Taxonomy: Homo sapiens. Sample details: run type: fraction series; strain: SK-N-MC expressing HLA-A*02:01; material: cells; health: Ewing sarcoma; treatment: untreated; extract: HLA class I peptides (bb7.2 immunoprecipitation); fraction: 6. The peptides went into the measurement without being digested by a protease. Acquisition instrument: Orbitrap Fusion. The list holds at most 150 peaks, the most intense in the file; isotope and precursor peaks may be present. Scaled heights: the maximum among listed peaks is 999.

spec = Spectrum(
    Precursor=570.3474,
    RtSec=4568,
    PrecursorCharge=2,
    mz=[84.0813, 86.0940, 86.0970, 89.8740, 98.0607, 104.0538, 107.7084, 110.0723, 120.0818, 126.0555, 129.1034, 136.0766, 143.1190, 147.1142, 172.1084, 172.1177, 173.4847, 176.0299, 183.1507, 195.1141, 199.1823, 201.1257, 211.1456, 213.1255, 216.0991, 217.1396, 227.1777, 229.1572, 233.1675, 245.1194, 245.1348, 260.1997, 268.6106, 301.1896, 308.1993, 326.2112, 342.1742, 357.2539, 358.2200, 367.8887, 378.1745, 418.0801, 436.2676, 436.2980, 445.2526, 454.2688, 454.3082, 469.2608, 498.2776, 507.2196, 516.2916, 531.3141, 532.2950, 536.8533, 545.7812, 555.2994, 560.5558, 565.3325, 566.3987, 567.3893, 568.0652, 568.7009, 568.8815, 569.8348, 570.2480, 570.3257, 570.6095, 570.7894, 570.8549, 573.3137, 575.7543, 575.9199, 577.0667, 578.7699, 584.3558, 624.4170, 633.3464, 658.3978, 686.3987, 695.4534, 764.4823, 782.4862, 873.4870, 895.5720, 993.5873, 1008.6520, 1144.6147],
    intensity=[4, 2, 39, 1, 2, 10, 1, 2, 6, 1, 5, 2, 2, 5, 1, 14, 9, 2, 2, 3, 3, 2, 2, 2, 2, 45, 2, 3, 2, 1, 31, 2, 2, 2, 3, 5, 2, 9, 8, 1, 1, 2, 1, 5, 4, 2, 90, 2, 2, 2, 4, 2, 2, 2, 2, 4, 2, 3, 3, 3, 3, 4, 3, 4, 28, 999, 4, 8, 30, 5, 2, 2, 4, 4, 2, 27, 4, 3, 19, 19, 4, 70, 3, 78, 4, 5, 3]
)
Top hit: MLISAGLPPLK (99%)
PTMs: none
Bond coverage: 10 of 10
Order taken from the database: none
Peak labels: 454.31: y4, 895.57: y9, 782.49: y8, 217.14: a2, 86.10: immonium L/I, 245.13: b2, 624.42: y6, 695.45: y7, 686.40: b7, 104.05: immonium M, 357.25: y3, 358.22: b3, 129.10: y1-H2O, 436.30: y4-H2O, 147.11: y1, 1008.65: y10, 573.31: b6, 555.30: b6-H2O, 445.25: b4, 516.29: b5, 84.08: immonium K-NH3, 764.48: y8-H2O, 993.59: b10, 195.11: int. PP, 567.39: y5, 308.20: int. LPP, 199.18: int. LI-CO, 183.15: int. LP-CO, 260.20: y2, 216.10: int. SAG, 211.15: int. LP, 498.28: b5-H2O, 201.13: int. IS, 227.18: int. LI